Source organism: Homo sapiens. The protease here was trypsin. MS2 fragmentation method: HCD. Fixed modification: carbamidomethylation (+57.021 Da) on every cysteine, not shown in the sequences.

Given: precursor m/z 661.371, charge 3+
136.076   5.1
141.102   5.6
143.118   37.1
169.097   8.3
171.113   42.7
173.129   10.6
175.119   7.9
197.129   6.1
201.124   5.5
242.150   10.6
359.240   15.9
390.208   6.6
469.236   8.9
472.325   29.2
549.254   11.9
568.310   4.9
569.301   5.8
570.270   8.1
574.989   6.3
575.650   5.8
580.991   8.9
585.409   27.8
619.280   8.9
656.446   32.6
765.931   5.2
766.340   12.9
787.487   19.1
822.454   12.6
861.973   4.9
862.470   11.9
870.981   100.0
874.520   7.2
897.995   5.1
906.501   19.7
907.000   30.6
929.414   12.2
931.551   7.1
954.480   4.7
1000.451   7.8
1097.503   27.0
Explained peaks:
mz,ion
175.119,y1
359.240,y3
472.325,y4
585.409,y5
656.446,y6
787.487,y7
874.520,y8
822.454,y15++
870.981,y16++
580.991,y16+++
906.501,y17++
171.113,b2
242.150,b3
861.973,y16-H2O++
862.470,y16-NH3++
897.995,y17-NH3++
143.118,a2
141.102,internal AP-CO
169.097,internal AP
907.000,y17++ M+1
Possible sequences:
#1 GLAPNTRLNNGSMALIIAR: 0.99
Mods: none | Share of listed intensity explained: 72% | Bonds covered: 10 of 18 | From protein: Ceramide kinase-like protein (CERKL, Q49MI3) | Residues: 443-461 | Protein's organism: Homo sapiens